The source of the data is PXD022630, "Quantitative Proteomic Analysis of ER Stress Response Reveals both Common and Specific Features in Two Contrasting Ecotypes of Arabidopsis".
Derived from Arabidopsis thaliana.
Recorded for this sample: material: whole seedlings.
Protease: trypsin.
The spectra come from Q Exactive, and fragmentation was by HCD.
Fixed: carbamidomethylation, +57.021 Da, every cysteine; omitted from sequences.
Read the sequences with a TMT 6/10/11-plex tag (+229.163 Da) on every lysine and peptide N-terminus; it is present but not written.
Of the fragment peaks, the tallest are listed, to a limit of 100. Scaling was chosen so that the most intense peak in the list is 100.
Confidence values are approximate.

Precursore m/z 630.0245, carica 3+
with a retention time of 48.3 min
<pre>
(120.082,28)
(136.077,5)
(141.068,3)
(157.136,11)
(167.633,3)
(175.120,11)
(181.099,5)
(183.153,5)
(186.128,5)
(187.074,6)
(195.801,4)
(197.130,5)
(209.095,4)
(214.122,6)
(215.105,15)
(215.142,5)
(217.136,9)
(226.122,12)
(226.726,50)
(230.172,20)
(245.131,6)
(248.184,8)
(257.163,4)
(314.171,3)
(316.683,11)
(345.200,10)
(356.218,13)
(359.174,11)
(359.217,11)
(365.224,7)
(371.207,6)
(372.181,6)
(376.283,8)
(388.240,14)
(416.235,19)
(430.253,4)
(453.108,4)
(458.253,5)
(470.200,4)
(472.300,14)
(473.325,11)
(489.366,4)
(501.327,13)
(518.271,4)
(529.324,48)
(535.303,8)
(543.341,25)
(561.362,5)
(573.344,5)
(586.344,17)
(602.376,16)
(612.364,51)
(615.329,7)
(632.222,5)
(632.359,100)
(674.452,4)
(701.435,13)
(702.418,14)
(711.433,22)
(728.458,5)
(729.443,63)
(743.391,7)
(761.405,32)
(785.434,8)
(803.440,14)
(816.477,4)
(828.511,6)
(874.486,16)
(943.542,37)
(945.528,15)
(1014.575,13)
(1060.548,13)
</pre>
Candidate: ELASVVDALEPFNVR [0.99]
Modifications: only the fixed ones | Formula: C82[13C]4H139N20[15N]O26 | Backbone bonds with an ion: 12 of 14
Identified fragments:
  175.120 y1
  388.240 y3
  535.303 y4
  632.359 y5
  316.683 y5++
  761.405 y6
  874.486 y7
  945.528 y8
  1060.548 y9
  359.217 b1
  472.300 b2
  543.341 b3
  729.443 b5
  828.511 b6
  943.542 b7
  1014.575 b8
  257.163 y2-NH3
  371.207 y3-NH3
  518.271 y4-NH3
  615.329 y5-NH3
  743.391 y6-H2O
  612.364 b4-H2O
  711.433 b5-H2O
  186.128 int NV-CO
  187.074 int DA
  214.122 int NV
  215.105 int VD
  217.136 int PF-CO
  245.131 int PF
  314.171 int VVD
  359.174 int PFN
  120.082 imm. F
  230.172 intact tag